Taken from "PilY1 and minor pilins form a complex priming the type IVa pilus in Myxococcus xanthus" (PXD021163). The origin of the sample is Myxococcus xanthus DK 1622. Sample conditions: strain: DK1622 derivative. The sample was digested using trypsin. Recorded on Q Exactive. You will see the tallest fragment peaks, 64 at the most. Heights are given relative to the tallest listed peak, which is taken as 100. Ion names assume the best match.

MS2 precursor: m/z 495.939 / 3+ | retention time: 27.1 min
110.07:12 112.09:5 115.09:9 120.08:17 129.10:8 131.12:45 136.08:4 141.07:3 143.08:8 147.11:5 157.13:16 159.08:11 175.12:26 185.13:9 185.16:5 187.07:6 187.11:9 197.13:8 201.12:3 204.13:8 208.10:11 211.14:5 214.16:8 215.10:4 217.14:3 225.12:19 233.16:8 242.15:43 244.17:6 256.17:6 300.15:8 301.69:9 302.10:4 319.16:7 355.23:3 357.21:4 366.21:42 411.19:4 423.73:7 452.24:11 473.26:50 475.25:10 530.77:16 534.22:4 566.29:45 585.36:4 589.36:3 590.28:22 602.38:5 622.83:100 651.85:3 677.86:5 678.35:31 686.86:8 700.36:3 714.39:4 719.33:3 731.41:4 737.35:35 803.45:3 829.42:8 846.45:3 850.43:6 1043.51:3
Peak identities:
- y1+, 175.12
- y5+, 602.38
- y5++, 301.69
- y6+, 731.41
- y6++, 366.21
- y7+, 846.45
- y7++, 423.73
- y8++, 473.26
- y9++, 530.77
- y10++, 566.29
- y11++, 622.83
- y12++, 686.86
- b2+, 242.15
- b3+, 355.23
- y6-NH3+, 714.39
- y6-H2O++, 357.21
- y7-NH3+, 829.42
- y9-NH3+, 1043.51
- y12-H2O++, 677.86
- y12-NH3++, 678.35
- b2-NH3+, 225.12
- a2+, 214.16
- int LA-CO, 157.13
- int AD-CO, 159.08
- int LA, 185.13
- int AD, 187.07
- int DV-CO, 187.11
- int TV, 201.12
- int DV, 215.10
- int LAD, 300.15
- immonium R-NH3, 112.09
Proposed peptides:
* LQLADVDEATVRR | 0.99
PTMs: none; Theoretical neutral mass: 1484.7947 Da; Intensity explained: 64%; Cleavages seen: 9 of 12; Protein match: Uncharacterized protein (MXAN_4289, Q1D4F9); Order taken from the database: A9-R12